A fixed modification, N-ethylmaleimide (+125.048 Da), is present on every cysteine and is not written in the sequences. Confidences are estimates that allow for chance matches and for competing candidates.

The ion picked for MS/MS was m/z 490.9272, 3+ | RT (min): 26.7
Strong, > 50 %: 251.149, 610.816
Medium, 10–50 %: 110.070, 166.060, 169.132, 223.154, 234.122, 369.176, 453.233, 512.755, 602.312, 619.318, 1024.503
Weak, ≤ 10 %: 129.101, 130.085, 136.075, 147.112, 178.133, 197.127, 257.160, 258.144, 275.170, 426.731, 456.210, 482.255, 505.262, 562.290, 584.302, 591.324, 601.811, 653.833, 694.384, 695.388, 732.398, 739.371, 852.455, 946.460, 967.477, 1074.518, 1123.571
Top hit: IHPVGDLHPTEQK - very strong, 99%
Precursor neutral mass: 1469.760 Da | Residues the ladder does not order: T10-E11
Labelled peaks: {"H immonium": 110.07, "y1-18": 129.10, "y1-17": 130.09, "y1": 147.11, "internal PV-28": 169.13, "internal PV": 197.13, "a2": 223.15, "b2": 251.15, "y2-18": 257.16, "y2-17": 258.14, "y2": 275.17, "internal PVGD": 369.18, "y7^2": 426.73, "y12^3": 453.23, "internal PTEQ": 456.21, "y4": 505.26, "y9^2": 512.76, "y10^2": 562.29, "y5-18": 584.30, "a6": 591.32, "y11-18^2": 601.81, "y5": 602.31, "y11^2": 610.82, "b6": 619.32, "b12-18^2": 653.83, "b7": 732.40, "y6": 739.37, "y7": 852.46, "y8": 967.48, "y9": 1024.50, "y10": 1123.57}

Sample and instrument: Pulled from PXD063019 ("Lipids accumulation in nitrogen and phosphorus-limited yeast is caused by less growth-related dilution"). Species listed for the study: Yarrowia lipolytica and Rhodotorula toruloides. Protease: trypsin. MS2 fragmentation method: HCD.